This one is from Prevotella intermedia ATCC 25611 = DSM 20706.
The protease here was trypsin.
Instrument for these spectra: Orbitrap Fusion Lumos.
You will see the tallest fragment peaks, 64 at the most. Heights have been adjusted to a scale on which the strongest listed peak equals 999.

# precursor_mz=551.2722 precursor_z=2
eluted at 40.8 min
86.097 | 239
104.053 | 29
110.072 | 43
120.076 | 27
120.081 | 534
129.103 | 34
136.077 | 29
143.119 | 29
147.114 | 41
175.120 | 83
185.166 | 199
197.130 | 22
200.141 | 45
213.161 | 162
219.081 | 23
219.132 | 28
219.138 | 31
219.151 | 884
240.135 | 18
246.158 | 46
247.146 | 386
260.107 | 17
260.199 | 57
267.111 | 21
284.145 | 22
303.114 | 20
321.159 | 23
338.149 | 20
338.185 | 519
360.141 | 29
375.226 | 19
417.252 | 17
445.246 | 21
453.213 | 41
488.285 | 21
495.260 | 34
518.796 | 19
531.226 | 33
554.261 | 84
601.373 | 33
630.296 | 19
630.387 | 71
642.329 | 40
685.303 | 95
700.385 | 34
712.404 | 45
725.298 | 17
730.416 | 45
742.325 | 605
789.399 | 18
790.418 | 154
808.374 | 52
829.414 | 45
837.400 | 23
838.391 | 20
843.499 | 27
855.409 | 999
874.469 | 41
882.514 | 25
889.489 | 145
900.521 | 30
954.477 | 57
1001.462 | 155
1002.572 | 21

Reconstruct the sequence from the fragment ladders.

Precursor at m/z 551.2722 and 2+, hence neutral mass 1100.530 Da.

y ions: C-terminus first, starting mass water plus a proton (19.018):
y1 175.120: +156.102 = R
y2 338.185: +163.065 = Y
y3 453.213: +115.028 = D
y4 554.261: +101.048 = T
y5 685.303: +131.042 = M
y6 742.325: +57.022 = G
y7 855.409: +113.084 = L/I
y8 954.477: +99.068 = V
Step from the last y ion to MH+: 147.06 = F

Take a proton (1.007) as the start and read the b series from the N-terminus:
b2 247.146: +246.139 = possibly F + V
b4 417.252: +170.106 = possibly A + V, or G + L/I

The matching peptide is FVLGMTDYR; 1100.532 Da is its calculated mass. The ladders do not distinguish L from I.

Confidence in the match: 99%
Identified fragments:
* 86.10 = imm L/I
* 104.05 = imm M
* 120.08 = imm F
* 136.08 = imm Y
* 175.12 = y1
* 219.15 = a2
* 247.15 = b2
* 321.16 = y2-NH3
* 338.19 = y2
* 417.25 = b4
* 453.21 = y3
* 554.26 = y4
* 685.30 = y5
* 725.30 = y6-NH3
* 742.33 = y6
* 837.40 = y7-H2O
* 838.39 = y7-NH3
* 855.41 = y7
* 954.48 = y8
Probable co-eluting peptide: VLVC(cam)AALDIK, 2+, precursor 551.32. Ions: y1 147.11, b2 213.16, y2 260.20, y3 375.23, y6 630.39, y7 790.42, y8 889.49, y9 1002.57